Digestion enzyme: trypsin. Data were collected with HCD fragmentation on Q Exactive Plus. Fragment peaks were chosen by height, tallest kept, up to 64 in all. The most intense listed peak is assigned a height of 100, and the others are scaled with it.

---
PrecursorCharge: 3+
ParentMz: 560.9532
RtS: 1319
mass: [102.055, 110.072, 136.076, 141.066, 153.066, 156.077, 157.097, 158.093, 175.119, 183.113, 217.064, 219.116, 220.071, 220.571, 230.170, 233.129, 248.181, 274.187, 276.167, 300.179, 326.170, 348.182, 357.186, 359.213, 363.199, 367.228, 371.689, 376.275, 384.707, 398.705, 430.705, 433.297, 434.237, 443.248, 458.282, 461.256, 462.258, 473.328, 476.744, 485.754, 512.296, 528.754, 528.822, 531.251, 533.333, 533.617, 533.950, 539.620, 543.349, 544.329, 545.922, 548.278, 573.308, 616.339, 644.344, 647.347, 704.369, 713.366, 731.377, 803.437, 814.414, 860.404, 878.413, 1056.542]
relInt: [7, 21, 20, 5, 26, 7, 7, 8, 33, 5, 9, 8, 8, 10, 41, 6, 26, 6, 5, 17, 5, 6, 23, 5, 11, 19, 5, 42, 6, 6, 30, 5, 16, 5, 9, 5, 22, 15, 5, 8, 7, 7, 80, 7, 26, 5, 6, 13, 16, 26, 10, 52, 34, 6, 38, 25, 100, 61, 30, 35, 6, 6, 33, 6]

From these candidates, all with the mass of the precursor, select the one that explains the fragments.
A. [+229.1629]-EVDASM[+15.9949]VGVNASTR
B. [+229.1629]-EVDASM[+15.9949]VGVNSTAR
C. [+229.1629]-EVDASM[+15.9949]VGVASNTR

Best fit: A

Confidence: 99%
Annotation:
E immonium: 102.055
internal VG: 157.097
y1-NH3: 158.093
y1: 175.119
tag ion: 230.170
y2: 276.167
b1: 359.213
y3: 363.199
y4: 434.237
b2: 458.282
y5-NH3: 531.251
prec-CH4SO^3+: 539.620
y5: 548.278
b3: 573.308
b4: 644.344
y6: 647.347
y7: 704.369
b5-H2O: 713.366
b5: 731.377
y8: 803.437
b6-CH4SO: 814.414
b6-H2O: 860.404
b6: 878.413